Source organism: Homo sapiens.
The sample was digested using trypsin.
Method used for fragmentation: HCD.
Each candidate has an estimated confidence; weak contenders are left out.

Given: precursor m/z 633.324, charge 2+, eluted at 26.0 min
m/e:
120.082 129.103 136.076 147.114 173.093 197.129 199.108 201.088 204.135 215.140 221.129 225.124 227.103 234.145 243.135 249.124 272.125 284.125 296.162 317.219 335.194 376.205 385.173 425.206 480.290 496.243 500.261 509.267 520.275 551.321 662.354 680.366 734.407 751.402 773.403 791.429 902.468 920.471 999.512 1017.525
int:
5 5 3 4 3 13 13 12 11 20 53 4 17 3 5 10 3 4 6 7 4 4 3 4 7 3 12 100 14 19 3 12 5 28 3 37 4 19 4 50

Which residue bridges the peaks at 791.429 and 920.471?
With a residue mass of 129.043, glutamate (E) matches the gap of 129.042.

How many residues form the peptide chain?
Residue count: 12.

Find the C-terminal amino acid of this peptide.
Lysine (K)

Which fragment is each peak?
509.267	y10++
221.129	a2
1017.525	y10
791.429	y8
215.140	internal-TL
920.471	y9
227.103	internal-PE
520.275	y5
199.108	internal-PE-CO
197.129	internal-TL-H2O
500.261	y10-H2O++
249.124	b2
734.407	y7
120.082	imm F
129.103	y1-H2O
147.114	y1
335.194	y3
902.468	y9-H2O
284.125	internal-PEG
999.512	y10-H2O
234.145	y2
385.173	internal-PEGT

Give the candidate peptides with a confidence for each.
{"TFPEGTLGQTSK": "confident, 99%"}

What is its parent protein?
GRB2-associated-binding protein 1 (GAB1, Q13480), residues 322 to 333.

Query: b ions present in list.
b2.

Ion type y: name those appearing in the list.
y1, y2, y3, y5, y7, y8, y9 and y10.